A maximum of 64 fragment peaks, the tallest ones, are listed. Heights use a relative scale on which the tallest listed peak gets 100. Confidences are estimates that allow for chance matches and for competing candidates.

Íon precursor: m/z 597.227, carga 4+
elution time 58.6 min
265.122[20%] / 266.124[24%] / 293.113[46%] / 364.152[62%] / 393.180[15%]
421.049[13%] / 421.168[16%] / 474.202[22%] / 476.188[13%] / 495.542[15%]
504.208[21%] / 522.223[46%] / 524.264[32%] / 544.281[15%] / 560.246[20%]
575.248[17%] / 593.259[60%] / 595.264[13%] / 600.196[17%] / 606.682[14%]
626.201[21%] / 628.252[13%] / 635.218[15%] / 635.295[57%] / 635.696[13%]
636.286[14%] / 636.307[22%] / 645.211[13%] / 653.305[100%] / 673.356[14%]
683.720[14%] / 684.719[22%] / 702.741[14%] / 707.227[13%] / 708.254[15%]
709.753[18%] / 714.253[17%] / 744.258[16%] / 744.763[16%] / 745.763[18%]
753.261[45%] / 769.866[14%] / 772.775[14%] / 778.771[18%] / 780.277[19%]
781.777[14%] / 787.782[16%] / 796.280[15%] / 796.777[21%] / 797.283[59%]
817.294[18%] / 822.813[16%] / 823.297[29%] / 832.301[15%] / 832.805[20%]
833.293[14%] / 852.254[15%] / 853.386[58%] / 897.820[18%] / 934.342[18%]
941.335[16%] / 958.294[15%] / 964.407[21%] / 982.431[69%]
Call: unidentified
Measured neutral mass: 2384.879 Da

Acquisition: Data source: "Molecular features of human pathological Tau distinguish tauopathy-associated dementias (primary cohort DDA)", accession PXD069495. Source species: Homo sapiens. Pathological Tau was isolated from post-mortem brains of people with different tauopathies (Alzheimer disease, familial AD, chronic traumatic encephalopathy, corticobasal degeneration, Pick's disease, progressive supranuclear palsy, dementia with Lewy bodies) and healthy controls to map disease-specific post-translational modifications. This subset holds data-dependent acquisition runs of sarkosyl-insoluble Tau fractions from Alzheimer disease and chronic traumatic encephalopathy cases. Sample conditions: material: cerebral cortex; clinical group: Alzheimer disease; extract: sarkosyl-insoluble fraction. Cleavage enzyme: trypsin. What were the spectra measured on? timsTOF Pro.